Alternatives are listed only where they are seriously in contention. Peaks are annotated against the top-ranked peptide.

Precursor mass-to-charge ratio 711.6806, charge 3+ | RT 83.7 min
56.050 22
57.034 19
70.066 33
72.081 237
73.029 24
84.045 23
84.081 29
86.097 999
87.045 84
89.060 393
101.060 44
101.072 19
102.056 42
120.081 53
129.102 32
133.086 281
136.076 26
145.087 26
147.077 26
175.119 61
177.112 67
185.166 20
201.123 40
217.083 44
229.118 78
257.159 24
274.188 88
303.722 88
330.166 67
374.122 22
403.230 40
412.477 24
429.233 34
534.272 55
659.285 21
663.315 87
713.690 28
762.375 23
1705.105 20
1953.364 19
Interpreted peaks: 175.12: y1 +R, 274.19: y2 +V, 403.23: y3 +E, 534.27: y4 +M, 663.32: y5 +E, 762.38: y6 +V, 217.08: b2 +TD, 330.17: b3 +L, 429.23: b4 +V, 659.29: b6 +DD, 257.16: y2-NH3, 201.12: internal DL-CO, 229.12: internal DL, 72.08: immonium V, 84.05: immonium E-H2O, 86.10: immonium L/I, 102.06: immonium E
Best match: TDLVDDEELIDLVEMEVR
Confidence: confident, 99%
Theoretical neutral mass: 2132.0195 Da
Error: +0.2 ppm
Intensity explained: 58%
Precursor neutral mass: 2132.020 Da
Order taken from the database: T1-D2, E7-L12

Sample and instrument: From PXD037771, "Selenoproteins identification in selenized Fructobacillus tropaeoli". The sample was sourced from Fructobacillus tropaeoli. Sample details: strain: CRL 2034; material: cell-free extract; medium: MRSf; time: 24 h growth; extract: size-exclusion chromatography selenium peak fraction, trypsin digest. Cleavage enzyme: trypsin. Spectra were acquired by HCD fragmentation; the instrument was Q Exactive HF.